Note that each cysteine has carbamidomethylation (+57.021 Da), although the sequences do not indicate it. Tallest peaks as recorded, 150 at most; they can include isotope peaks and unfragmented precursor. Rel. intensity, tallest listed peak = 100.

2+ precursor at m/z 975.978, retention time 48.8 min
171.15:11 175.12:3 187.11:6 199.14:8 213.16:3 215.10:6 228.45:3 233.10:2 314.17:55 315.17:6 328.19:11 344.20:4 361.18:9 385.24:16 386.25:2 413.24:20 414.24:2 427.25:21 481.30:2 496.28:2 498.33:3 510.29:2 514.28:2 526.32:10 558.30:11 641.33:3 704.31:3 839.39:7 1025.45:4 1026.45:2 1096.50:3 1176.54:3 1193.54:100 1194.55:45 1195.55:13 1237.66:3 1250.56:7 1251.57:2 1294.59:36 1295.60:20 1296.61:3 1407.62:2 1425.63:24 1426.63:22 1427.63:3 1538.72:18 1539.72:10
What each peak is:
175.12,y1
361.18,y3
839.39,y7
1025.45,y9
1096.50,y10
1193.54,y11
1294.59,y12
1425.63,y13
1538.72,y14
199.14,b2
314.17,b3
413.24,b4
526.32,b5
1407.62,y13-H2O
704.31,y13-H2O(2+)
171.15,a2
385.24,a4
498.33,a5
187.11,VD-CO internal
213.16,VL internal
215.10,VD internal
233.10,MT internal
328.19,DVL internal
344.20,VLM internal
427.25,VDVL internal
315.17,b3+i
386.25,a4+i
414.24,b4+i
1194.55,y11+i
1195.55,y11+2i
1295.60,y12+i
1296.61,y12+2i
1426.63,y13+i
1427.63,y13+2i
1539.72,y14+i
Plausible peptides:
1. VVDVLMTPAGETTFEGER, 99%
PTMs: none
Elemental formula: C84H135N21O30S
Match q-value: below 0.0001
Protein: hydroxymethylpyrimidine kinase (CCNA_03331, A0A0H3CC24)
Protein's organism: Caulobacter vibrioides
Order not fixed by the main ion series: G10-E11, T12-E15, G16-E17

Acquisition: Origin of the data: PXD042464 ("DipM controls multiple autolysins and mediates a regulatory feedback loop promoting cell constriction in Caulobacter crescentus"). The analysed material came from Caulobacter vibrioides. The sample: strain: NA1000 derivative; material: cells; extract: anti-FLAG co-immunoprecipitation after formaldehyde crosslinking. Digestion was done with trypsin. Instrument and fragmentation method: Q Exactive Plus, HCD.